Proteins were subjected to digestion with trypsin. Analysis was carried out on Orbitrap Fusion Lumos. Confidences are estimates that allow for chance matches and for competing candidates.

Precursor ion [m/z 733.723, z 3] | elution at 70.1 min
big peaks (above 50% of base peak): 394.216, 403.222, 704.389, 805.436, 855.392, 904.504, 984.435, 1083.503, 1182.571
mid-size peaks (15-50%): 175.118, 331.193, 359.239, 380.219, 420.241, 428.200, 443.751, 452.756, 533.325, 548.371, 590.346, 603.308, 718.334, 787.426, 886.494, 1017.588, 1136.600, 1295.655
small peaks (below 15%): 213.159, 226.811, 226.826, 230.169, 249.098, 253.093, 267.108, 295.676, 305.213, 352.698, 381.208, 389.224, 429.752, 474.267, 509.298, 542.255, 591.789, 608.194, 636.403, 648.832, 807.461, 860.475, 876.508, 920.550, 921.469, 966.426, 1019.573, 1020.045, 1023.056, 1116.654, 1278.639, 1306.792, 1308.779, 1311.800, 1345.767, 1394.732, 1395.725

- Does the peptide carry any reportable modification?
  Affirmative: a TMTpro tag on the N-terminus.

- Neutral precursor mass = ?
  In daltons, 2198.147, from (m/z − 1.00728) × 3.

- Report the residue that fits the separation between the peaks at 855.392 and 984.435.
  Gap: 129.043 | Match: glutamate (E) | Residue mass: 129.043

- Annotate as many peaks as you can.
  {"y(1)": 175.118, "y(3)": 359.239, "y(4)": 474.267, "y(5)": 603.308, "y(6)": 718.334, "y(7)": 855.392, "y(7)^2+": 428.200, "y(8)": 984.435, "y(9)": 1083.503, "y(9)^2+": 542.255, "y(10)": 1182.571, "y(10)^2+": 591.789, "y(11)": 1295.655, "y(12)": 1394.732, "b(1)": 420.241, "b(2)": 533.325, "b(3)": 590.346, "b(4)": 704.389, "b(5)": 805.436, "b(6)": 904.504, "b(7)": 1017.588, "b(8)": 1116.654, "y(8)-18": 966.426, "y(11)-17": 1278.639, "b(5)-18": 787.426, "b(6)-18": 886.494, "a(6)": 876.508, "internal-VI": 213.159, "internal-EH-18": 249.098, "internal-HD": 253.093, "internal-EH": 267.108, "intact tag": 305.213, "y(12) isotope": 1395.725}

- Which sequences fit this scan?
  {"(tmtpro)-DLGNTVIVVEHDEDAIR": "99%"}

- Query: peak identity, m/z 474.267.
  m/z 474.267 is assigned as y(4), that is, the last 4 residues (DAIR), charge 1+.

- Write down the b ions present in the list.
  b1, b2, b3, b4, b5, b6, b7 and b8.

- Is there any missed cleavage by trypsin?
  None present.

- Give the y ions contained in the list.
  y1, y3, y4, y5, y6, y7, y8, y9, y10, y11 and y12.